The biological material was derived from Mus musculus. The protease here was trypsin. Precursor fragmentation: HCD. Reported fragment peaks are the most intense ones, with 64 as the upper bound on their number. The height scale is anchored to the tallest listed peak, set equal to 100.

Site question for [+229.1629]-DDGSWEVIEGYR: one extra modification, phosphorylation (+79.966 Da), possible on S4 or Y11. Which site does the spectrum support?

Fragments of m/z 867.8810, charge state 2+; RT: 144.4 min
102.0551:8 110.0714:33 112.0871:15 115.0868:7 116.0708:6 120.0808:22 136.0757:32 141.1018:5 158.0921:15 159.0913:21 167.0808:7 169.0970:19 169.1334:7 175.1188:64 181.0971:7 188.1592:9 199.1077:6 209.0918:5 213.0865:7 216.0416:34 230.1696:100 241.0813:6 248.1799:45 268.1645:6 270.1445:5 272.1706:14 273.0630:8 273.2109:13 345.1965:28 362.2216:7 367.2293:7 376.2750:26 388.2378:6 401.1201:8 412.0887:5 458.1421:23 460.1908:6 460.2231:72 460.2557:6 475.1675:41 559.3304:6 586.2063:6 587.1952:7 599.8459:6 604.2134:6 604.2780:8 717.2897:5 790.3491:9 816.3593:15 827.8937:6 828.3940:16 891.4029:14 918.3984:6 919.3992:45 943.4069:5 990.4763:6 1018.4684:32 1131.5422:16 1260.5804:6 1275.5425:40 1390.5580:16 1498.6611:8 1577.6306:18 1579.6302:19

Evidence: y3 at 475.1675, b6 at 919.3992 and b7 at 1018.4684. Fits Y11. Does not fit S4. The modification is assigned to Y11: [+229.1629]-DDGSWEVIEGY[+79.9663]R.

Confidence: 99%
Assigned peaks:
- 230.1696: tag ion
- 460.2231: b2
- 175.1188: y1
- 919.3992: b6
- 475.1675: y3
- 1275.5425: y10
- 216.0416: Y(ph) immonium
- 136.0757: Y immonium
- 1018.4684: b7
- 345.1965: b1
- 458.1421: y3-NH3
- 159.0913: W immonium
- 1131.5422: b8
- 1390.5580: y11
- 112.0871: R-NH3 immonium
- 158.0921: y1-NH3
- 816.3593: y6
- 891.4029: a6
- 790.3491: b5
- 604.2780: b4
- 102.0551: E immonium
- 401.1201: y2-NH3
- 587.1952: y4-NH3
- 604.2134: y4
- 990.4763: a7
- 1260.5804: b9
- 586.2063: y4-H2O
- 717.2897: y5